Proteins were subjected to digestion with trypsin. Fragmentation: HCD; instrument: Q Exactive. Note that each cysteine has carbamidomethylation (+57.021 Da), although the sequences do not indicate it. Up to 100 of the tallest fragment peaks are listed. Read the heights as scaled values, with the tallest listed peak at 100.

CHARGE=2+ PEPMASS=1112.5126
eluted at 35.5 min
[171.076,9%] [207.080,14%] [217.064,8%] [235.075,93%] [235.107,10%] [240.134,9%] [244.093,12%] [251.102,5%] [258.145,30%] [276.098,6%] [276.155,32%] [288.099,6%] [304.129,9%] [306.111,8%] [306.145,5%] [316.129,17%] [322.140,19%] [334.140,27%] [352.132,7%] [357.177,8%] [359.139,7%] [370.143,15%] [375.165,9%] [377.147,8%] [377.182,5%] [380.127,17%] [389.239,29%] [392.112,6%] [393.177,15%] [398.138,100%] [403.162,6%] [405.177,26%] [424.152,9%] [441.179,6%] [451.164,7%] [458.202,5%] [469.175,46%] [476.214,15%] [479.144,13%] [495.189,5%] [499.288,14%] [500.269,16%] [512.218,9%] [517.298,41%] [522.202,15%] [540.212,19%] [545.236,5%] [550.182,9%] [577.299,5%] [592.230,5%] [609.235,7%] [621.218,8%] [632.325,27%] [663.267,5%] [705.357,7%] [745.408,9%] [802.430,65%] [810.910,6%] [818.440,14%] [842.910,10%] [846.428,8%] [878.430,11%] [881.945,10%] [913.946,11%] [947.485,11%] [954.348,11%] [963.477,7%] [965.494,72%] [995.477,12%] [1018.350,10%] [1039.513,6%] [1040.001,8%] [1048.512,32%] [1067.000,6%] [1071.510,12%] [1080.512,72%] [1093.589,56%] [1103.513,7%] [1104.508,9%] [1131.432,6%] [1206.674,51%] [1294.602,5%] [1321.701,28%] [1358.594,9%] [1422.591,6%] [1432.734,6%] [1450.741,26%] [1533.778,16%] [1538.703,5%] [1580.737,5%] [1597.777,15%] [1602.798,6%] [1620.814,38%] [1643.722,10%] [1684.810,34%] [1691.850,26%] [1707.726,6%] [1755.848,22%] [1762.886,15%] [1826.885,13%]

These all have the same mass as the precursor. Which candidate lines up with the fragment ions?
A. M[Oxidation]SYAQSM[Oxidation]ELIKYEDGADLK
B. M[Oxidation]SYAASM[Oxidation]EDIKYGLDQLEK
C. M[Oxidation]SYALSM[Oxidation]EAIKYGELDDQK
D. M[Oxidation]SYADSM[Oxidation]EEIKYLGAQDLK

B = M[Oxidation]SYAASM[Oxidation]EDIKYGLDQLEK. In terms of matched b and y ions, the counts are 8 for A, 27 for B, 8 for C and 8 for D.

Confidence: 0.99
Identified fragments:
  276.155 y2
  389.239 y3
  517.298 y4
  632.325 y5
  745.408 y6
  802.430 y7
  965.494 y8
  1093.589 y9
  1206.674 y10
  1321.701 y11
  1450.741 y12
  1597.777 y13
  1684.810 y14
  842.910 y14^2+
  1755.848 y15
  878.430 y15^2+
  1826.885 y16
  913.946 y16^2+
  995.477 y17^2+
  235.075 b2
  398.138 b3
  469.175 b4
  540.212 b5
  1018.350 b9
  1131.432 b10
  1422.591 b12
  1707.726 b15
  258.145 y2-H2O
  499.288 y4-H2O
  500.269 y4-NH3
  947.485 y8-H2O
  1432.734 y12-H2O
  1533.778 y13-CH4SO
  1620.814 y14-CH4SO
  810.910 y14-CH4SO^2+
  1691.850 y15-CH4SO
  846.428 y15-CH4SO^2+
  1762.886 y16-CH4SO
  881.945 y16-CH4SO^2+
  963.477 y17-CH4SO^2+
  171.076 b2-CH4SO
  217.064 b2-H2O
  334.140 b3-CH4SO
  380.127 b3-H2O
  405.177 b4-CH4SO
  451.164 b4-H2O
  476.214 b5-CH4SO
  522.202 b5-H2O
  609.235 b6-H2O
  954.348 b9-CH4SO
  1358.594 b12-CH4SO
  1643.722 b15-CH4SO
  207.080 a2
  370.143 a3
  441.179 a4
  512.218 a5
  1080.512 precursor-CH4SO^2+
  1103.513 precursor-H2O^2+
  235.107 internal YA
  244.093 internal DQ
  251.102 internal SY
  288.099 internal ASM[Oxidation]-H2O
  304.129 internal SYA-H2O
  306.111 internal ASM[Oxidation]
  306.145 internal YAA
  322.140 internal SYA
  357.177 internal LDQ
  377.147 internal AASM[Oxidation]
  392.112 internal M[Oxidation]ED
  393.177 internal SYAA
  479.144 internal SM[Oxidation]ED